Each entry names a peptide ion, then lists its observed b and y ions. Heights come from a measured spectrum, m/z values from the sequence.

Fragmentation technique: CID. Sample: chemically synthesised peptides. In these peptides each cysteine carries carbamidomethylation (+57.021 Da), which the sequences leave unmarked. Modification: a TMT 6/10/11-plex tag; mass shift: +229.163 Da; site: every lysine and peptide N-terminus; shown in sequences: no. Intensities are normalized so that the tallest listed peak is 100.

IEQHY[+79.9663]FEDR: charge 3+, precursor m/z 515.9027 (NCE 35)
175.119 (int. 35) = y1
290.146 (int. 53) = y2
343.254 (int. 10) = b1
369.211 (int. 80) = b4²⁺
405.147 (int. 2) = y5²⁺
419.188 (int. 12) = y3
472.297 (int. 100) = b2
473.676 (int. 68) = y6²⁺
490.726 (int. 90) = b5²⁺
537.706 (int. 4) = y7²⁺
564.260 (int. 37) = b6²⁺
566.257 (int. 82) = y4
600.355 (int. 95) = b3
602.227 (int. 6) = y8²⁺
628.781 (int. 70) = b7²⁺
686.295 (int. 99) = b8²⁺
737.414 (int. 17) = b4
809.287 (int. 76) = y5
946.345 (int. 5) = y6
980.444 (int. 1) = b5

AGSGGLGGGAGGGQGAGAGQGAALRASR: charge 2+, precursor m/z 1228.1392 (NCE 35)
445.261 (int. 4) = b3
502.282 (int. 11) = b4
559.304 (int. 26) = b5
672.388 (int. 33) = b6
673.410 (int. 7) = y6
729.409 (int. 22) = b7
744.448 (int. 7) = y7
786.431 (int. 19) = b8
801.469 (int. 7) = y8
835.427 (int. 4) = y20²⁺
843.452 (int. 26) = b9
863.938 (int. 7) = y21²⁺
892.449 (int. 15) = y22²⁺
914.489 (int. 37) = b10
929.528 (int. 7) = y9
948.991 (int. 7) = y23²⁺
971.511 (int. 22) = b11
977.502 (int. 19) = y24²⁺
986.549 (int. 11) = y10
1006.012 (int. 30) = y25²⁺
1028.532 (int. 22) = b12
1049.528 (int. 11) = y26²⁺
1057.586 (int. 7) = y11
1062.049 (int. 22) = b25²⁺
1078.039 (int. 26) = y27²⁺
1085.554 (int. 26) = b13
1097.567 (int. 41) = b26²⁺
1114.608 (int. 11) = y12
1141.083 (int. 100) = b27²⁺
1185.645 (int. 15) = y13
1213.612 (int. 44) = b14

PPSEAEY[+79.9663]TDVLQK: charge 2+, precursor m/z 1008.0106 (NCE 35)
376.276 (int. 41) = y1
424.276 (int. 1) = b2
504.334 (int. 31) = y2
511.308 (int. 14) = b3
588.299 (int. 2) = y7²⁺
617.418 (int. 31) = y3
640.350 (int. 55) = b4
711.387 (int. 19) = b5
716.487 (int. 100) = y4
752.860 (int. 2) = y10²⁺
796.376 (int. 3) = y11²⁺
831.514 (int. 15) = y5
840.430 (int. 27) = b6
844.903 (int. 6) = y12²⁺
932.561 (int. 15) = y6
1083.460 (int. 9) = b7
1175.591 (int. 15) = y7
1184.507 (int. 5) = b8
1299.534 (int. 70) = b9
1304.634 (int. 6) = y8
1375.671 (int. 38) = y9
1398.603 (int. 22) = b10
1504.713 (int. 1) = y10
1511.687 (int. 18) = b11
1591.745 (int. 9) = y11
1639.745 (int. 21) = b12
1688.798 (int. 15) = y12

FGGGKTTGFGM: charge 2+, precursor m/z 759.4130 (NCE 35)
377.239 (int. 18) = b1
434.260 (int. 8) = b2
453.284 (int. 12) = b5²⁺
491.282 (int. 6) = b3
503.808 (int. 20) = b6²⁺
512.217 (int. 3) = y5
548.303 (int. 4) = b4
554.332 (int. 36) = b7²⁺
571.297 (int. 2) = y10²⁺
582.843 (int. 58) = b8²⁺
613.265 (int. 2) = y6
656.377 (int. 100) = b9²⁺
684.887 (int. 87) = b10²⁺
905.561 (int. 5) = b5
970.523 (int. 4) = y7
1006.609 (int. 5) = b6
1027.544 (int. 8) = y8
1084.566 (int. 14) = y9
1107.656 (int. 1) = b7
1141.587 (int. 54) = y10
1164.678 (int. 1) = b8

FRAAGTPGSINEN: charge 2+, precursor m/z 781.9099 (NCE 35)
376.146 (int. 2) = y3
377.239 (int. 2) = b1
494.282 (int. 2) = b8²⁺
533.340 (int. 3) = b2
537.798 (int. 10) = b9²⁺
576.262 (int. 2) = y5
594.340 (int. 14) = b10²⁺
604.377 (int. 4) = b3
633.284 (int. 1) = y6
651.362 (int. 38) = b11²⁺
675.414 (int. 6) = b4
715.883 (int. 100) = b12²⁺
730.337 (int. 27) = y7
732.435 (int. 11) = b5
831.384 (int. 2) = y8
833.483 (int. 25) = b6
987.557 (int. 2) = b8
1030.480 (int. 2) = y11
1074.589 (int. 5) = b9
1186.581 (int. 2) = y12
1187.673 (int. 12) = b10
1301.716 (int. 3) = b11

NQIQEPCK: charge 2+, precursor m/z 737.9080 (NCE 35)
344.213 (int. 11) = b1
376.276 (int. 14) = y1
445.734 (int. 2) = y5²⁺
472.272 (int. 32) = b2
536.306 (int. 5) = y2
585.356 (int. 25) = b3
633.359 (int. 100) = y3
713.414 (int. 29) = b4
762.402 (int. 14) = y4
842.457 (int. 69) = b5
890.460 (int. 24) = y5
939.510 (int. 2) = b6
1003.544 (int. 16) = y6
1099.540 (int. 4) = b7
1131.603 (int. 6) = y7

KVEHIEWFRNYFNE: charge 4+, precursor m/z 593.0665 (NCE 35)
262.103 (int. 5) = y2
355.899 (int. 2) = b5³⁺
398.913 (int. 19) = b6³⁺
408.273 (int. 4) = b3²⁺
409.172 (int. 2) = y3
460.940 (int. 6) = b7³⁺
476.803 (int. 17) = b4²⁺
509.962 (int. 2) = b8³⁺
533.345 (int. 4) = b5²⁺
561.923 (int. 1) = y12³⁺
561.996 (int. 7) = b9³⁺
572.235 (int. 4) = y4
597.866 (int. 2) = b6²⁺
600.010 (int. 5) = b10³⁺
654.365 (int. 32) = b11³⁺
690.906 (int. 2) = b7²⁺
703.388 (int. 94) = b12³⁺
709.330 (int. 4) = y10²⁺
741.402 (int. 100) = b13³⁺
815.539 (int. 2) = b3
842.379 (int. 1) = y6
981.044 (int. 1) = b11²⁺
1175.527 (int. 2) = y8

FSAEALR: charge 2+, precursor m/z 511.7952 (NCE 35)
175.119 (int. 33) = y1
288.203 (int. 3) = y2
359.240 (int. 75) = y3
377.239 (int. 18) = b1
464.271 (int. 9) = b2
488.283 (int. 7) = y4
535.308 (int. 12) = b3
559.320 (int. 7) = y5
646.352 (int. 36) = y6
664.350 (int. 100) = b4
735.387 (int. 83) = b5
848.472 (int. 63) = b6

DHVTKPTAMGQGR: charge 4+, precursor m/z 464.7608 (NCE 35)
175.119 (int. 2) = y1
180.603 (int. 2) = y3²⁺
232.140 (int. 1) = y2
241.632 (int. 11) = b2²⁺
274.634 (int. 4) = y5²⁺
291.166 (int. 19) = b3²⁺
341.690 (int. 59) = b4²⁺
345.197 (int. 9) = b1
347.215 (int. 80) = b5³⁺
360.199 (int. 4) = y3
360.677 (int. 1) = y7²⁺
379.566 (int. 10) = b6³⁺
392.224 (int. 2) = y9³⁺
409.203 (int. 77) = y8²⁺
413.248 (int. 15) = b7³⁺
417.220 (int. 43) = y4
425.906 (int. 3) = y10³⁺
436.927 (int. 34) = b8³⁺
458.929 (int. 8) = y11³⁺
480.608 (int. 13) = b9³⁺
482.256 (int. 71) = b2
499.615 (int. 4) = b10³⁺
504.615 (int. 9) = y12³⁺
520.319 (int. 85) = b5²⁺
542.301 (int. 6) = b11³⁺
548.261 (int. 28) = y5
561.308 (int. 3) = b12³⁺
568.845 (int. 3) = b6²⁺
581.324 (int. 6) = b3
587.832 (int. 34) = y9²⁺
619.298 (int. 29) = y6
638.356 (int. 100) = y10²⁺
654.887 (int. 12) = b8²⁺
682.372 (int. 2) = b4
687.890 (int. 8) = y11²⁺
720.346 (int. 11) = y7
817.398 (int. 27) = y8

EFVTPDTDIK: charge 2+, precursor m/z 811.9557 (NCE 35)
359.213 (int. 24) = b1
376.276 (int. 26) = y1
459.261 (int. 2) = y6²⁺
489.360 (int. 100) = y2
506.281 (int. 39) = b2
604.387 (int. 9) = y3
605.350 (int. 60) = b3
705.434 (int. 65) = y4
706.397 (int. 81) = b4
820.461 (int. 4) = y5
917.514 (int. 91) = y6
918.477 (int. 72) = b6
1018.562 (int. 50) = y7
1019.525 (int. 14) = b7
1117.630 (int. 24) = y8
1134.552 (int. 92) = b8
1247.636 (int. 12) = b9
1264.699 (int. 26) = y9